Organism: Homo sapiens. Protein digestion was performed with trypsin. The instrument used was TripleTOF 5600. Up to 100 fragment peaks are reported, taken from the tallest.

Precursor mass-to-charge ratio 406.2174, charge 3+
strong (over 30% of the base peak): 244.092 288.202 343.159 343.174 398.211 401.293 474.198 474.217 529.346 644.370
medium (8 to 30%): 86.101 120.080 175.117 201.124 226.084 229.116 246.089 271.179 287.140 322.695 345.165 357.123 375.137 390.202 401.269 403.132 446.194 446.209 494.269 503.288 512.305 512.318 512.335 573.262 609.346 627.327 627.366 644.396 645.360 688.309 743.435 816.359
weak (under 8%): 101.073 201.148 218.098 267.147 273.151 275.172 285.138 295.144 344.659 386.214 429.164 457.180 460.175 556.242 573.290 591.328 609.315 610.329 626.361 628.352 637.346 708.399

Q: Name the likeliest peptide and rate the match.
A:
- VENMVDQLLR - 99%

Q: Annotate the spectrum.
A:
175.117 → y1
201.124 → a2
201.148 → y3^2+
229.116 → b2
244.092 → EN internal
246.089 → NM internal
271.179 → y2-NH3
288.202 → y2
322.695 → y5^2+
343.159 → b3
401.293 → y3
446.209 → a4
457.180 → b4-NH3
474.198 → b4
512.318 → y4-NH3
529.346 → y4
556.242 → b5-NH3
573.262 → b5
626.361 → y5-H2O
644.370 → y5
688.309 → b6
743.435 → y6
816.359 → b7

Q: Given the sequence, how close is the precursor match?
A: The m/z calculates to 406.2167, so the error is +1.8 ppm.